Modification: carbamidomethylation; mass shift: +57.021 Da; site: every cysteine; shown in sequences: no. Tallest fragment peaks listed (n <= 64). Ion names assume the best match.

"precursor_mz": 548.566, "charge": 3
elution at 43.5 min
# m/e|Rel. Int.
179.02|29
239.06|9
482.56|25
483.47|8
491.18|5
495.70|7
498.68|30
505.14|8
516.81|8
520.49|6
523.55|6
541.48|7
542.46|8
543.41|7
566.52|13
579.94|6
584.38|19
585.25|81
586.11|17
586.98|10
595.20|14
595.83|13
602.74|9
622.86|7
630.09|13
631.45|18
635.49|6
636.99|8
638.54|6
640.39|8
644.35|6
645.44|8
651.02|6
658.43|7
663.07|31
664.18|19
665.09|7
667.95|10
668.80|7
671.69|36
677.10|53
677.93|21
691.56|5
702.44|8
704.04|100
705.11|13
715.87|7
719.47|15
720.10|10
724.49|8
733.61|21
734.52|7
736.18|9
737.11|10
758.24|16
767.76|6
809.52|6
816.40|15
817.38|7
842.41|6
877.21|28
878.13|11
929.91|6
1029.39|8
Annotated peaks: y1 = 179.02, y9²⁺ = 631.45, b2 = 239.06, b6 = 640.39, b9 = 1029.39, b10²⁺ = 595.20, b11²⁺ = 677.10, b12²⁺ = 733.61, b11-H2O²⁺ = 667.95, b12-H2O²⁺ = 724.49
Match: THSGEKPYECYIC
P(correct): 99%
Calculated mass: 1642.6756 Da
Intensity explained: 19%
Backbone bonds with an ion: 7 of 12
Specificity: one end was not made by the enzyme
Order not fixed by the main ion series: T1-H2, S3-G4, E5-K6, P7-E9

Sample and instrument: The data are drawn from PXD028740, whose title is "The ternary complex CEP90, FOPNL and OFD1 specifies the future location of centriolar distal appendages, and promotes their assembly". Sample origin: Homo sapiens. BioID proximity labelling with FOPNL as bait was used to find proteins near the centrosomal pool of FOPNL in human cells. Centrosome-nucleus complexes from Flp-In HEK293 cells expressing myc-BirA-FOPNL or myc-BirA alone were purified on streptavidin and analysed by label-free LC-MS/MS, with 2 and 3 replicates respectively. The sample: strain: HEK293 Flp-In T-REx; material: centrosome-nucleus complexes; extract: streptavidin pull-down (BioID). Cleaved with trypsin. Mass spectrometer: Orbitrap Fusion. Fragmentation method: CID. Fragment masses are of low resolution, good to about 0.5 m/z.